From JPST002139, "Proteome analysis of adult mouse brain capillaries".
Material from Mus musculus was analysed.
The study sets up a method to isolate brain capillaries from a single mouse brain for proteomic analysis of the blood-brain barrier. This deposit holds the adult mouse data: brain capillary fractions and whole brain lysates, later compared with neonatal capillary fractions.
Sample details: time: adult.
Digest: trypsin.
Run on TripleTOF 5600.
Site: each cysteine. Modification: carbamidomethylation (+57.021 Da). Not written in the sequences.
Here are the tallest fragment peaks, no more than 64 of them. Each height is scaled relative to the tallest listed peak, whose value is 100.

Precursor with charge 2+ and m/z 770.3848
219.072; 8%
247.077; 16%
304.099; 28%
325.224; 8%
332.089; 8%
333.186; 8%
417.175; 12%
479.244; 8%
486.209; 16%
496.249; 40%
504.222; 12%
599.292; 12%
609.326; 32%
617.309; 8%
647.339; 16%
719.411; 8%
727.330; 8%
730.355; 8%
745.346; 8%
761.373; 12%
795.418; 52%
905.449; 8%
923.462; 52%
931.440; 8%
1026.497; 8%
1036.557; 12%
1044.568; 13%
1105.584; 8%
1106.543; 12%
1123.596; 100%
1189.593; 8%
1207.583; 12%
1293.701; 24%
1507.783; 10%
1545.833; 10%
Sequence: DMGLSLQWLYSAR
Reliability: 0.99
Molecular formula: C69H106N18O20S
Theoretical neutral mass: 1538.7551 Da
Explained intensity: 86%
Cleavages seen: 9 of 12
Protein's organism: Mus musculus
Observed mass: 1538.755 Da
Residues whose order the peaks leave open: D1-M2, S11-R13
Interpreted peaks:
219.072; 8% [?]
247.077; 16% [b2]
304.099; 28% [b3]
325.224; 8% [?]
332.089; 8% [?]
333.186; 8% [y3]
417.175; 12% [b4]
479.244; 8% [?]
486.209; 16% [b5-18]
496.249; 40% [y4]
504.222; 12% [b5]
599.292; 12% [b6-18]
609.326; 32% [y5]
617.309; 8% [?]
647.339; 16% [y11(2+)]
719.411; 8% [?]
727.330; 8% [b7-18]
730.355; 8% [?]
745.346; 8% [b7]
761.373; 12% [parent-18(2+)]
795.418; 52% [y6]
905.449; 8% [y7-18]
923.462; 52% [y7]
931.440; 8% [b8]
1026.497; 8% [b9-18]
1036.557; 12% [y8]
1044.568; 13% [?]
1105.584; 8% [y9-18]
1106.543; 12% [y9-17]
1123.596; 100% [y9]
1189.593; 8% [b10-18]
1207.583; 12% [b10]
1293.701; 24% [y11]
1507.783; 10% [?]
1545.833; 10% [?]